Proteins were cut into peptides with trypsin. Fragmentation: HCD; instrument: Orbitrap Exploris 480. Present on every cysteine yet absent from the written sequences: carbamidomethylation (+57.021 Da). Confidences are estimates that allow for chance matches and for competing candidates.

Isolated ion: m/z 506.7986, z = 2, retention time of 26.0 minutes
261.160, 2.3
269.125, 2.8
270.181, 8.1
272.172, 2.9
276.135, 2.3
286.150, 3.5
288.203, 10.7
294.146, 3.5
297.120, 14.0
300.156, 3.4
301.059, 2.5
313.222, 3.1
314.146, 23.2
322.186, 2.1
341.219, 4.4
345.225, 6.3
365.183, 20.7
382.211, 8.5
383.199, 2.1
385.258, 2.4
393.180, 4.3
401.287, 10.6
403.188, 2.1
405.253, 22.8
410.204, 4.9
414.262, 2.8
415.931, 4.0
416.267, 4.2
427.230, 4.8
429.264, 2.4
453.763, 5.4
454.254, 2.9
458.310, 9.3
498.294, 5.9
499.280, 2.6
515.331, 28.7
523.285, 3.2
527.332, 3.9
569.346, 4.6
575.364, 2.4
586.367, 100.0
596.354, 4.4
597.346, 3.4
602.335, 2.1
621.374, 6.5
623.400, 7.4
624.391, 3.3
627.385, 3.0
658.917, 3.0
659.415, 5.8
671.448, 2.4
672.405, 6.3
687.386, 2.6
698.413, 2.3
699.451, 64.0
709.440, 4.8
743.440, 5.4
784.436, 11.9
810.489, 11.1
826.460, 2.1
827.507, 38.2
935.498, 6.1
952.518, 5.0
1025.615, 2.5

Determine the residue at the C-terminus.
Arginine (R)

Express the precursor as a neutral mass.
Mass (neutral) 1011.583 Da, computed as (m/z − 1.00728) × 2.

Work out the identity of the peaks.
y2 +LR at 288.203, y3 +L at 401.287, y4 +N at 515.331, y5 +A at 586.367, y6 +L at 699.451, y7 +Q at 827.507, y7(2+) at 414.262, b3 +ANQ at 314.146, b4 +L at 427.230, y5-17 at 569.346, y7-17 at 810.489, b3-17 at 297.120, b4-17 at 410.204, a3 at 286.150, internal-NLL at 341.219

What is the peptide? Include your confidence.
ANQLANLLR
Estimated probability: 0.99

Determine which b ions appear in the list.
b3 and b4.

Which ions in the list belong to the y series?
y2, y3, y4, y5, y6 and y7.

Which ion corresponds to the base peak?
The peak at m/z 586.367 comes from y5, that is, the last 5 residues (ANLLR), charge 1+.